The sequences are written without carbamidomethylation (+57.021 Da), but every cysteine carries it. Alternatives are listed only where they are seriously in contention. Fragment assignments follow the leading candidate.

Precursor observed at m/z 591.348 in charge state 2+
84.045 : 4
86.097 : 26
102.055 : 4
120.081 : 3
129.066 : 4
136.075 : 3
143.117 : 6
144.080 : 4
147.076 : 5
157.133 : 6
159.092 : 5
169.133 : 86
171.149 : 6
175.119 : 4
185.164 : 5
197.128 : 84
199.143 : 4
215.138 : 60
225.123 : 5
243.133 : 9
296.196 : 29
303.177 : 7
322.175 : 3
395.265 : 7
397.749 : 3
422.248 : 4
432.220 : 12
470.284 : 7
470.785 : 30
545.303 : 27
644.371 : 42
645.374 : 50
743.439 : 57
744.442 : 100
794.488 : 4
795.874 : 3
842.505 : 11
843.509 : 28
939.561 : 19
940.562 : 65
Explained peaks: 84.045 immonium E-H2O | 86.097 immonium L/I | 102.055 a1 | 129.066 y1-H2O | 147.076 y1 | 215.138 a2 | 225.123 b2-H2O | 243.133 b2 | 296.196 internal PVV | 303.177 y2 | 322.175 b3-H2O | 395.265 internal PVVV | 432.220 y3 | 470.284 y8^2 | 545.303 y4 | 644.371 y5 | 743.439 y6 | 842.505 y7 | 939.561 y8
Match: EIPVVVLERQ
Match probability: 99%
Other possibilities: -
Mods: none | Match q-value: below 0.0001 | Neutral mass: 1180.681 Da | Stretches of unproven order: E1-I2

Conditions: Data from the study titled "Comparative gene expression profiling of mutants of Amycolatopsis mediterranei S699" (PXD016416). The sample was sourced from Amycolatopsis mediterranei S699. Sample details: material: cells. Proteins were digested with trypsin. The instrument used was Q Exactive.